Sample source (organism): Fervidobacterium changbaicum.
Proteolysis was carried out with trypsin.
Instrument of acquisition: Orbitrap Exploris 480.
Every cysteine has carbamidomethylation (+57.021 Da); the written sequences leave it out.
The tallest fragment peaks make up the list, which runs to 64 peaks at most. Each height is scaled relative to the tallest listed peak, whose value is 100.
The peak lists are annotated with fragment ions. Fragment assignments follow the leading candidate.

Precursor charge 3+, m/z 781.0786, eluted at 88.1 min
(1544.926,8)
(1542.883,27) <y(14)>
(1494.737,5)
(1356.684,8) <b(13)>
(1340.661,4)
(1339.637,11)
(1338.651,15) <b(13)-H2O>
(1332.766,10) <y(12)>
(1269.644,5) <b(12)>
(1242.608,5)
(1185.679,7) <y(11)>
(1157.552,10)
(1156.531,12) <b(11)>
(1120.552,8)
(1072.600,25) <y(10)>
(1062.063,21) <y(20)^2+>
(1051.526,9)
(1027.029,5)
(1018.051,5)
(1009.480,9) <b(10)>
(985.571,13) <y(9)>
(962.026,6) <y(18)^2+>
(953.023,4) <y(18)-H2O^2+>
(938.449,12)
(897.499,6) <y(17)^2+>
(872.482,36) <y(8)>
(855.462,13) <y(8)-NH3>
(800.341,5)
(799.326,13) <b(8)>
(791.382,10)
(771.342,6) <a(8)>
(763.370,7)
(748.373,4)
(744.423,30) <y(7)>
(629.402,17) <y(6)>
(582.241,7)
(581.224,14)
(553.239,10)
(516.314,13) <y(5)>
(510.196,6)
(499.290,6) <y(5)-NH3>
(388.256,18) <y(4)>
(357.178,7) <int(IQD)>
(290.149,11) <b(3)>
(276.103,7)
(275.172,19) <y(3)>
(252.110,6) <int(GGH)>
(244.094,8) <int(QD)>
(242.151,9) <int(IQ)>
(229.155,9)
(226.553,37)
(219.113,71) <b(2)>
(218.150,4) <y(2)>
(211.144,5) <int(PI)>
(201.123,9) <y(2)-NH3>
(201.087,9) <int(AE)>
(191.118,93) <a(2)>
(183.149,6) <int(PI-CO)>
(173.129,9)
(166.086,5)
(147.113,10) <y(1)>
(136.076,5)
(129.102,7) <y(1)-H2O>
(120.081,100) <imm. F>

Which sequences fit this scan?
- AFAEEGGHPIFLSIQDIQLGAK 99%